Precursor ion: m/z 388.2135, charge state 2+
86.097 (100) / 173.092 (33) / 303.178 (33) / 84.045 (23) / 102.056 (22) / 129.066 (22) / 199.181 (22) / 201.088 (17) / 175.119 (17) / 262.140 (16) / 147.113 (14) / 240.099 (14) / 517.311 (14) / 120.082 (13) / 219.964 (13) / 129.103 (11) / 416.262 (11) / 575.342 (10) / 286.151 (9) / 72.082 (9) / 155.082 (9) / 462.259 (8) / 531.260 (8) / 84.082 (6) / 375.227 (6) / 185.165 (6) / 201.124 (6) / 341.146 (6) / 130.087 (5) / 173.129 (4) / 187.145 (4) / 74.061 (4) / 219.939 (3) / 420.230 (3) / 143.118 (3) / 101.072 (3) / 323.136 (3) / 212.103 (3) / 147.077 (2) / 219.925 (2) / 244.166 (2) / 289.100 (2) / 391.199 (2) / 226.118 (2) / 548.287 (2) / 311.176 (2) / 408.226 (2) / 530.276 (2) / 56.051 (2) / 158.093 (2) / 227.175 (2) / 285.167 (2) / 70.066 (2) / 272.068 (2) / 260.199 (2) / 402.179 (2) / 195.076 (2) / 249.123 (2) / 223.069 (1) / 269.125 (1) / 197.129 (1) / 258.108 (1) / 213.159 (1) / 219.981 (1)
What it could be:
* AELSLDK (0.98)
Mods: none
Formula: C33H58N8O13
Intensity explained: 49%
Backbone bonds with an ion: 5 of 6
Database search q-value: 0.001
Protein's organism: Drosophila melanogaster
Neutral mass: 774.412 Da
Order not shown by the fragments: A1-E2
Matched peaks: 86.097 imm(L/I); 173.092 a2; 84.045 imm(E-H2O); 102.056 imm(E); 201.088 b2; 262.140 y2; 147.113 y1; 129.103 y1-H2O; 575.342 y5; 462.259 y4; 84.082 imm(K-NH3); 375.227 y3; 130.087 y1-NH3

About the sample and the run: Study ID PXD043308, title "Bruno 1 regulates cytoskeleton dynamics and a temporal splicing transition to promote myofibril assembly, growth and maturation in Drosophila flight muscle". Derived from Drosophila melanogaster. Digested with trypsin. Instrument: Q Exactive HF, HCD.